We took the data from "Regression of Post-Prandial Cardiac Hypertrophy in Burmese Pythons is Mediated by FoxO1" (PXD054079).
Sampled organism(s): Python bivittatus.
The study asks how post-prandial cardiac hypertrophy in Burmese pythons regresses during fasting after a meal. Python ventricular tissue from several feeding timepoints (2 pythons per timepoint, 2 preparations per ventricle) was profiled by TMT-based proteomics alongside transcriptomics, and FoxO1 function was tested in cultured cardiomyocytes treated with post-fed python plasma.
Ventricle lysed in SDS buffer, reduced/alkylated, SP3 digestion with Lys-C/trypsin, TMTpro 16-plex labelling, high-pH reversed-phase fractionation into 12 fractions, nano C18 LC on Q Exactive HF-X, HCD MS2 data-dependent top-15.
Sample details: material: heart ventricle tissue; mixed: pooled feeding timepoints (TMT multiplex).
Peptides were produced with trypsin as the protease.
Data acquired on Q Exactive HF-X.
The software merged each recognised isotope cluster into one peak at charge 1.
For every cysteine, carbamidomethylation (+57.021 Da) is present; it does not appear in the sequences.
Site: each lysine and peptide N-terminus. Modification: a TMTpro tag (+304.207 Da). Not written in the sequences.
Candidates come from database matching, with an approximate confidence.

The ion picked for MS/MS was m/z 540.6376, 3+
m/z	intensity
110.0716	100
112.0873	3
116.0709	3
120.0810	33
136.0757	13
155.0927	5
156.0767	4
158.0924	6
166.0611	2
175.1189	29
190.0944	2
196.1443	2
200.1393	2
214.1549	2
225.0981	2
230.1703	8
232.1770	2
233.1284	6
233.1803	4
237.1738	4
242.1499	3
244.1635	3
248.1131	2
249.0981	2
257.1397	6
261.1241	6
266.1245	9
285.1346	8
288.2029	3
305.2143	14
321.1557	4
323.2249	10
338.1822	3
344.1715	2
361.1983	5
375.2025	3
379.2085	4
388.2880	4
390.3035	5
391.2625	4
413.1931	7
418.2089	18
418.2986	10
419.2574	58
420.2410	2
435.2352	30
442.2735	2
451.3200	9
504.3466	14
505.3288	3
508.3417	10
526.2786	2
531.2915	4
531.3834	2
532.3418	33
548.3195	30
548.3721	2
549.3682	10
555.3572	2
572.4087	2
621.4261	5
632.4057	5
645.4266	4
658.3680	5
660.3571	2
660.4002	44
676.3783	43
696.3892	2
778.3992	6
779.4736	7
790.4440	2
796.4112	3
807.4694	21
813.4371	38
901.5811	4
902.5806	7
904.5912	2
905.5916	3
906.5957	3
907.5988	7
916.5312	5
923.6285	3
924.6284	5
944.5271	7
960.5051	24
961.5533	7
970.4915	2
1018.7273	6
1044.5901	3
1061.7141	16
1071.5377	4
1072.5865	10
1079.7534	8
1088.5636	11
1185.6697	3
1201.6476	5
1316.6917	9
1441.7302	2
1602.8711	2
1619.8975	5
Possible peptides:
  NIQFHQLPYR (prob. 99%)
Modifications: only the fixed ones
Calculated mass: 1618.8905 Da
Cleavages seen: 9 of 9
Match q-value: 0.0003
Protein: LETM1 domain-containing protein 1 isoform X1 (LETMD1, A0A9F2QTJ5)
Protein positions: 127-136
Organism: Python bivittatus
Precursor neutral mass: 1618.891 Da
Residues the ladder does not order: none
Ion assignments: y1 at 175.12, y2 at 338.18, y3 at 435.24, y4 at 548.32, y5 at 676.38, y6 at 813.44, y7 at 960.51, y8 at 1088.56, y9 at 1201.65, b1 at 419.26, b2 at 532.34, b3 at 660.40, b4 at 807.47, b5 at 944.53, b6 at 1072.59, b7 at 1185.67, y1-NH3 at 158.09, y2-NH3 at 321.16, y3-NH3 at 418.21, y4-NH3 at 531.29, y6-NH3 at 796.41, y8-NH3 at 1071.54, b4-NH3 at 790.44, a1 at 391.26, a2 at 504.35, a3 at 632.41, a4 at 779.47, a5 at 916.53, a6 at 1044.59, parent at 1619.90, internal IQ-CO at 214.15, internal PY-CO at 233.13, internal IQ at 242.15, internal FH-CO at 257.14, internal PY at 261.12, internal HQ at 266.12, internal FH at 285.13, internal HQL at 379.21, internal QFH at 413.19, internal IQFH at 526.28, imm(H) at 110.07, imm(R-NH3) at 112.09, imm(F) at 120.08, imm(Y) at 136.08, whole tag at 305.21